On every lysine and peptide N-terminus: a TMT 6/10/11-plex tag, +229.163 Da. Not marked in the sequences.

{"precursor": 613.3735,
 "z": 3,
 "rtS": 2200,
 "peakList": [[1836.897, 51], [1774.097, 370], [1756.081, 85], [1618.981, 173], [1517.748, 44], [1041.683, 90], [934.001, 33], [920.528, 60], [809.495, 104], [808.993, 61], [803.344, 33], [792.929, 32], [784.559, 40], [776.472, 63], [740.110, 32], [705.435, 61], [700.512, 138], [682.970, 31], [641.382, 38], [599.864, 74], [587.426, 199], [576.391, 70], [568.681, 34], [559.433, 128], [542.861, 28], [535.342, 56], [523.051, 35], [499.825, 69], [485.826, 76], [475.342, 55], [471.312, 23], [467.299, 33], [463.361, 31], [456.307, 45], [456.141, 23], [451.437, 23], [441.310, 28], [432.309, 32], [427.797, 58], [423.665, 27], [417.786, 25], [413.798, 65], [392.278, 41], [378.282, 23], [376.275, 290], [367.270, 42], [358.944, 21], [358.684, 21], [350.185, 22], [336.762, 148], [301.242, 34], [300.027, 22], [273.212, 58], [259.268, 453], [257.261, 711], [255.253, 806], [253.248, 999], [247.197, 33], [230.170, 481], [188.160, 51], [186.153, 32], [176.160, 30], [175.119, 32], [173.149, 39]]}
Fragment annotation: {"376.28": "y_1 +K", "475.34": "y_2 +V", "576.39": "y_3 +T", "705.44": "y_4 +E", "776.47": "y_5 +A", "920.53": "y_7 +GS", "587.43": "b_1 +K", "700.51": "b_2 +L", "559.43": "a_1", "230.17": "whole tag"}
Peptide: KLM(+15.99)AGSAETVK (confidence 0.90)
Modifications: oxidation on M3
Precursor error: +1.9 ppm
Intensity explained: 22%
Cleavages seen: 8 of 10
Taxon: Pisum sativum
Measured neutral mass: 1837.099 Da

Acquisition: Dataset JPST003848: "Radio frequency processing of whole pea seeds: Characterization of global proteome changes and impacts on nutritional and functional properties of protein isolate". The sample under study is from Lathyrus oleraceus subsp. oleraceus. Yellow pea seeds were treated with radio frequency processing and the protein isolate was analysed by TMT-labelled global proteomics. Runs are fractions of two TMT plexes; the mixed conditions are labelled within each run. Experimental condition: material: seed protein isolate. Protein digestion was performed with trypsin. Instrument: Q Exactive.